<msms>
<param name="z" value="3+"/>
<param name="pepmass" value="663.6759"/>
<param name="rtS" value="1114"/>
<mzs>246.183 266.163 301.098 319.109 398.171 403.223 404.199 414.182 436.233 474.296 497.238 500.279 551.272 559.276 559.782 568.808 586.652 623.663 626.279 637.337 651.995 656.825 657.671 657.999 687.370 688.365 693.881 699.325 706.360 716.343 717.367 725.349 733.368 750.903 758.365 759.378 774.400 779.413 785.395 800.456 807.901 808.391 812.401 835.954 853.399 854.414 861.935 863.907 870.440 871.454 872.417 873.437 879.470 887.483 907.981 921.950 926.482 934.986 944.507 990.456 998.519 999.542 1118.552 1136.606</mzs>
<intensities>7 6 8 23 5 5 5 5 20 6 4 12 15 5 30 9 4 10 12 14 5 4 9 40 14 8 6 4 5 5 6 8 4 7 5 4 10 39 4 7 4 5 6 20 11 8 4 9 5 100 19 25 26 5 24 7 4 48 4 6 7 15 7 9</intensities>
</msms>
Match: C[Propionamide]GSLGNIHHKPGGGQ[Deamidated]VEVK
Reliability: 95%
Modified residues: propionamide on C1 and deamidation on Q15; Mass error: +8.1 ppm; Share of listed intensity explained: 71%; Bonds covered: 15 of 18; From protein: Microtubule-associated protein tau (MAPT, P10636); Location: 639-657; Protein's organism: Homo sapiens; Precursor neutral mass: 1988.006 Da; Stretches of unproven order: G12-Q15
Peaks accounted for: 246.183 -> y2 | 266.163 -> int(HK) | 301.098 -> b3-H2O | 319.109 -> b3 | 398.171 -> int(PGGGQ[Deamidated]) | 403.223 -> int(HHK) | 414.182 -> b4-H2O | 436.233 -> y9²⁺ | 474.296 -> y4 | 497.238 -> int(PGGGQ[Deamidated]V) | 500.279 -> y10²⁺ | 551.272 -> b10-NH3²⁺ | 559.782 -> b10²⁺ | 568.808 -> y11²⁺ | 586.652 -> y17³⁺ | 637.337 -> y12²⁺ | 657.671 -> parent-H2O³⁺ | 657.999 -> parent-NH3³⁺ | 693.881 -> y13²⁺ | 716.343 -> b7 | 750.903 -> y14²⁺ | 758.365 -> b15²⁺ | 774.400 -> y8 | 779.413 -> y15²⁺ | 807.901 -> b16²⁺ | 835.954 -> y16²⁺ | 853.399 -> b8 | 863.907 -> b17-NH3²⁺ | 871.454 -> y9 | 872.417 -> b17²⁺ | 879.470 -> y17²⁺ | 907.981 -> y18²⁺ | 921.950 -> b18²⁺ | 990.456 -> b9 | 999.542 -> y10 | 1118.552 -> b10 | 1136.606 -> y11

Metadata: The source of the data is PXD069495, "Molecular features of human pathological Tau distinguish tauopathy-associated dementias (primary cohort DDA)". The origin of the sample is Homo sapiens. Sample details: material: cerebral cortex; clinical group: chronic traumatic encephalopathy; extract: sarkosyl-insoluble fraction. The peptides come from proteins digested with trypsin. Source instrument: timsTOF Pro.